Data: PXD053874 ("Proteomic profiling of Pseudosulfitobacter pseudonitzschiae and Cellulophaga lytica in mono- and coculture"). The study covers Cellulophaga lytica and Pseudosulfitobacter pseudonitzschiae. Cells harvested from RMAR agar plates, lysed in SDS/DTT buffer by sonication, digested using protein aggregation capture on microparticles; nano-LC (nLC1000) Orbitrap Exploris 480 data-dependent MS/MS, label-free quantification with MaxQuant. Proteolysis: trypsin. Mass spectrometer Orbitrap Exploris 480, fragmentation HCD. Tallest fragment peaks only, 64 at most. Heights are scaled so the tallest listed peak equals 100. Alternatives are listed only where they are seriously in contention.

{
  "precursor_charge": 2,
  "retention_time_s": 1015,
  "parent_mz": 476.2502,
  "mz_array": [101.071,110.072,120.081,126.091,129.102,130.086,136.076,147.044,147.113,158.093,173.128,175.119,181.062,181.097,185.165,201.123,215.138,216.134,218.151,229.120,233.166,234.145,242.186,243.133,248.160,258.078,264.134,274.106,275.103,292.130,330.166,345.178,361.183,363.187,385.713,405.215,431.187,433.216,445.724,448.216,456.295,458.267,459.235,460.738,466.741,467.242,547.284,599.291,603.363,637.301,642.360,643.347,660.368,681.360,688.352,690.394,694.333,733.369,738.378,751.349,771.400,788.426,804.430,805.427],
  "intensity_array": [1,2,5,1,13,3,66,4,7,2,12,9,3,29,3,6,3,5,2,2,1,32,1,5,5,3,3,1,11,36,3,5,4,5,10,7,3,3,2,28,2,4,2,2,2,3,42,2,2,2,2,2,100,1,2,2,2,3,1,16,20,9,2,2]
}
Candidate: YQLVSGER (0.99)
Molecular formula: C41H66N12O14 | Precursor mass error: +3.9 ppm | Explained intensity: 63% | Cleavages seen: 6 of 7 | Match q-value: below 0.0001 | Protein: ParB-like partition protein (Celly_0248, F0RH45) | Protein positions: 90-97
Peak assignments: [(101.071, "imm. Q"), (136.076, "imm. Y"), (158.093, "y1-17"), (175.119, "y1"), (264.134, "a2"), (274.106, "int(SGE)"), (275.103, "b2-17"), (292.130, "b2"), (361.183, "y3"), (385.713, "y7-18(2+)"), (405.215, "b3"), (431.187, "y4-17"), (448.216, "y4"), (467.242, "parent-18(2+)"), (547.284, "y5"), (642.360, "y6-18"), (643.347, "y6-17"), (660.368, "y6"), (771.400, "y7-17"), (788.426, "y7")]